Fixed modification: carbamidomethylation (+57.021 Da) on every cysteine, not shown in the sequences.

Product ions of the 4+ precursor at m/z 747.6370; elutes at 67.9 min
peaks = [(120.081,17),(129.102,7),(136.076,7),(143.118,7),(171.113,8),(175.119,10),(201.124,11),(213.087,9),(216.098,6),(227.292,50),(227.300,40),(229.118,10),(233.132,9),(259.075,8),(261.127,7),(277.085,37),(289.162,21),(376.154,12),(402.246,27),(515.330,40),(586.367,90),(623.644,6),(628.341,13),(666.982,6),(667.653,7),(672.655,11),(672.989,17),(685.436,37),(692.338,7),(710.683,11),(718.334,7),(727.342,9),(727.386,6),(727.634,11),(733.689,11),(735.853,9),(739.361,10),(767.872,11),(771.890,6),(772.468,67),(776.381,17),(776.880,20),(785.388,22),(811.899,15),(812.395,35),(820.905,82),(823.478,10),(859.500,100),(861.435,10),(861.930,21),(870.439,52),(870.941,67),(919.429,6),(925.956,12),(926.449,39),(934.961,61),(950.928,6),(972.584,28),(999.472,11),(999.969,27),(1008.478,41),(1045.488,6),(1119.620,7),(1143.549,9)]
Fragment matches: y8 = 859.50, y5 = 586.37, b15^2+ = 820.91, b16^2+ M+1 = 870.94, y7 = 772.47, b17^2+ = 934.96, b16^2+ = 870.44, b18^2+ = 1008.48, y4 = 515.33, b17-NH3^2+ = 926.45, y6 = 685.44, internal EM[Oxidation] = 277.09, b15-NH3^2+ = 812.40, y9 = 972.58, y3 = 402.25, b18-NH3^2+ = 999.97, b14^2+ = 785.39, b16-NH3^2+ = 861.93, y2 = 289.16, b14-NH3^2+ = 776.88, b14-H2O^2+ = 776.38, b18^3+ M+1 = 672.99, b15-H2O^2+ = 811.90, internal VEM[Oxidation] = 376.15, b17-H2O^2+ = 925.96, b18^3+ = 672.66, internal LS = 201.12, b18-H2O^2+ = 999.47, y1 = 175.12, b16-H2O^2+ = 861.44, internal VE = 229.12, b20^3+ = 739.36, internal M[Oxidation]L-CO = 233.13, b13-NH3^2+ = 727.34, b13^2+ = 735.85, b21-NH3^2+ = 1143.55, internal EM[Oxidation]-H2O = 259.08, internal VA = 171.11, b12^2+ = 692.34, y10 = 1119.62, internal M[Oxidation]L = 261.13, internal VA-CO = 143.12, b2 = 216.10, b17^3+ = 623.64
Peptide call: QSPEHNLTHPELSVAVEM[Oxidation]LSSVALINR
Probability correct: 99%
PTMs: oxidation on M18; Calculated mass: 2986.5182 Da; Error: +0.2 ppm; Explained intensity: 82%; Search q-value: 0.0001; Protein: Ras GTPase-activating-like protein IQGAP1 (IQGAP1, P46940); Position in protein: 439-465; Species: Homo sapiens; Neutral mass: 2986.519 Da; Residues whose order the peaks leave open: Q1-S2, P3-L12

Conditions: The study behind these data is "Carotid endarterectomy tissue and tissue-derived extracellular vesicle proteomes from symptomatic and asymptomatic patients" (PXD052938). The sample originates from Homo sapiens. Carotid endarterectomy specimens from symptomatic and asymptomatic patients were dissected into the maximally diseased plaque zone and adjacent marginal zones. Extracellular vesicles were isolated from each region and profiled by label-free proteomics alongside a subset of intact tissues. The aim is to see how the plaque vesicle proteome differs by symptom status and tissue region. Protease used: trypsin. Which instrument and fragmentation? Orbitrap Exploris 480 and HCD.